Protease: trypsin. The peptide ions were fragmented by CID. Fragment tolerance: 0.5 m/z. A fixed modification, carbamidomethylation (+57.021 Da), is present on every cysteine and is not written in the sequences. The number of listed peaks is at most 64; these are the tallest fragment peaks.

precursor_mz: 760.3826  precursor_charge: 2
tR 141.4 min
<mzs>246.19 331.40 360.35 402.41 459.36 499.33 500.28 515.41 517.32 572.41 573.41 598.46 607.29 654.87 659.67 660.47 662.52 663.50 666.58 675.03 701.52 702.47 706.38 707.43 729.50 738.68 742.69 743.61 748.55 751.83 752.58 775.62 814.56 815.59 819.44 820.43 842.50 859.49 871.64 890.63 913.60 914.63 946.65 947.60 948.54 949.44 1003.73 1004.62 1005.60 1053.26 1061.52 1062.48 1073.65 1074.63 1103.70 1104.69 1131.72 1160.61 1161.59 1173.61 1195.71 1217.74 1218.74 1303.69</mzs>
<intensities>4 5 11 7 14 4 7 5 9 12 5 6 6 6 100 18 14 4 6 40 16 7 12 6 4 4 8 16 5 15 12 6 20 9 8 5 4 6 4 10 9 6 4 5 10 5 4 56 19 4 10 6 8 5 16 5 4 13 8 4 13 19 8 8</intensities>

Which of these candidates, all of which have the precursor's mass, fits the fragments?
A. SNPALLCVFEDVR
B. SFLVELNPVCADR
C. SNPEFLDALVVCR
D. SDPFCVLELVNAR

Final answer: D, SDPFCVLELVNAR. Counting the matched b and y ions gives 2 for A, 1 for B, 1 for C and 15 for D.

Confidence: 99%
Fragment ions:
246.19,y2 +AR
360.35,y3 +N
459.36,y4 +V
572.41,y5 +L
701.52,y6 +E
814.56,y7 +L
913.60,y8 +V
1073.65,y9 +C
659.67,y11++ +PF
607.29,b5
706.38,b6 +V
819.44,b7 +L
948.54,b8 +E
1061.52,b9 +L
1160.61,b10 +V
573.41,y5 isotope
702.47,y6 isotope
707.43,b6 isotope
815.59,y7 isotope
820.43,b7 isotope
914.63,y8 isotope
949.44,b8 isotope
1062.48,b9 isotope
1074.63,y9 isotope
1161.59,b10 isotope